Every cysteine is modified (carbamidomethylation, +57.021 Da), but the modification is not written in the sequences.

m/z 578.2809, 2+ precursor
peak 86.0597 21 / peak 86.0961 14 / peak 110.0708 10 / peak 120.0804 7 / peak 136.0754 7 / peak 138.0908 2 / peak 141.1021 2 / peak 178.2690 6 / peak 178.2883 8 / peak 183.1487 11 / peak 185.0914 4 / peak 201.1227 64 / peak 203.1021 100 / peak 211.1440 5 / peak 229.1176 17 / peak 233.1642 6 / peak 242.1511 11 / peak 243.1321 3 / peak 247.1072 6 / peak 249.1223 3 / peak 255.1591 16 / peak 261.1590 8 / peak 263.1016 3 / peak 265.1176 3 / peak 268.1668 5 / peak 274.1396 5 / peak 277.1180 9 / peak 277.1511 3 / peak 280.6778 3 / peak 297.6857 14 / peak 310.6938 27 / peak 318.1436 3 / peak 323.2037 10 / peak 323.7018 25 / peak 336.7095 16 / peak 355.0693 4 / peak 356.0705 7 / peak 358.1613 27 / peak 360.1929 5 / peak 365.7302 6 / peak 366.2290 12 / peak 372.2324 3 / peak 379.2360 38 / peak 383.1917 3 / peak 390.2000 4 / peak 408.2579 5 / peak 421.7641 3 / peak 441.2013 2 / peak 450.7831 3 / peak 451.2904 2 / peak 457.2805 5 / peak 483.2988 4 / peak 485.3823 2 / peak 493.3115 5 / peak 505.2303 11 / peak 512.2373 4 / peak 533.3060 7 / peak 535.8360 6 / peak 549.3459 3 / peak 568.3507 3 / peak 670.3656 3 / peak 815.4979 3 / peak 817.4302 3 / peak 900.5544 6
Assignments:
* 203.10 = y2
* 201.12 = a2
* 358.16 = b3
* 229.12 = b2
* 86.10 = Imm-L/I
* 505.23 = b4
* 120.08 = Imm-F
* 136.08 = Imm-Y
* 274.14 = y3
* 390.20 = IEF internal
* 185.09 = y2-H2O
Proposed peptide: DIEFIYTAPS
Posterior probability: 98%
Mods: none | Elemental formula: C54H78N10O18 | Monoisotopic mass: 1154.5496 Da | Share of listed intensity explained: 40% | Source protein: Metalloproteinase inhibitor 2 (TIMP2, P16035) | Residues: 85-94 | Taxon: Homo sapiens | Measured neutral mass: 1154.547 Da | Cleavage: one end was not made by the enzyme | Order taken from the database: D1-I2, I5-T7, P9-S10

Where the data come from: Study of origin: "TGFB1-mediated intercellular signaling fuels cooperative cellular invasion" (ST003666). Sample source (organism): Homo sapiens. The study asks how leader and follower cell subpopulations, isolated from a collectively invading cancer cell population by image-guided selection (SaGA), communicate during cooperative invasion. Conditioned media from the two subpopulations were compared by label-free proteomics to define differences in their secreted proteins. Recorded for this sample: material: conditioned medium; strain: leader subpopulation. Digested with trypsin. Measured on Thermo Orbitrap Fusion Lumos Tribrid (HCD).